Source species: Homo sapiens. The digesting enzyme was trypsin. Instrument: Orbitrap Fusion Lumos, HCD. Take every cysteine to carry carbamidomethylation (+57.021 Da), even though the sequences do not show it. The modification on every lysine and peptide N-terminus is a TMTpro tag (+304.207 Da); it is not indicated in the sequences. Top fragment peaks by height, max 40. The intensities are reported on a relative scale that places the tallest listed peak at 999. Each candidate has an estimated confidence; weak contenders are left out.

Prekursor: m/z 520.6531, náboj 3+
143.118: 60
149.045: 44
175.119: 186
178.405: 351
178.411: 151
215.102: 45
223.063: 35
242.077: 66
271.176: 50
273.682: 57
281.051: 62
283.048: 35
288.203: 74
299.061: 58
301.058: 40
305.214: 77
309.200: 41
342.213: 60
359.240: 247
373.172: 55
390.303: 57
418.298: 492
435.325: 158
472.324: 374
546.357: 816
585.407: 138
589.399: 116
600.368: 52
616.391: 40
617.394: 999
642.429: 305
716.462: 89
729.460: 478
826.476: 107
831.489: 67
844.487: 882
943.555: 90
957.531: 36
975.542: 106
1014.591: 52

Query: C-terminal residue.
R (arginine).

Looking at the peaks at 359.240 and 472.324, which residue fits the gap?
Gap of 113.084 observed, consistent with residue mass 113.084 for leucine or isoleucine (L/I).

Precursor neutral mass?
1558.937 Da, calculated as (m/z − 1.00728) × 3.

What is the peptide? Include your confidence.
LQAVDSGLIALR
How sure: 0.99
Alternative assignments: none close

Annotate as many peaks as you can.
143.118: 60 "none"
149.045: 44 "none"
175.119: 186 "y(1)"
178.405: 351 "none"
178.411: 151 "none"
215.102: 45 "int(VD)"
223.063: 35 "none"
242.077: 66 "none"
271.176: 50 "y(2)-NH3"
273.682: 57 "none"
281.051: 62 "none"
283.048: 35 "none"
288.203: 74 "y(2)"
299.061: 58 "none"
301.058: 40 "none"
305.214: 77 "tag ion"
309.200: 41 "none"
342.213: 60 "y(3)-NH3"
359.240: 247 "y(3)"
373.172: 55 "int(AVDS)"
390.303: 57 "a(1)"
418.298: 492 "b(1)"
435.325: 158 "none"
472.324: 374 "y(4)"
546.357: 816 "b(2)"
585.407: 138 "y(5)"
589.399: 116 "a(3)"
600.368: 52 "b(3)-NH3"
616.391: 40 "none"
617.394: 999 "b(3)"
642.429: 305 "y(6)"
716.462: 89 "b(4)"
729.460: 478 "y(7)"
826.476: 107 "y(8)-H2O"
831.489: 67 "b(5)"
844.487: 882 "y(8)"
943.555: 90 "y(9)"
957.531: 36 "b(7)-H2O"
975.542: 106 "b(7)"
1014.591: 52 "y(10)"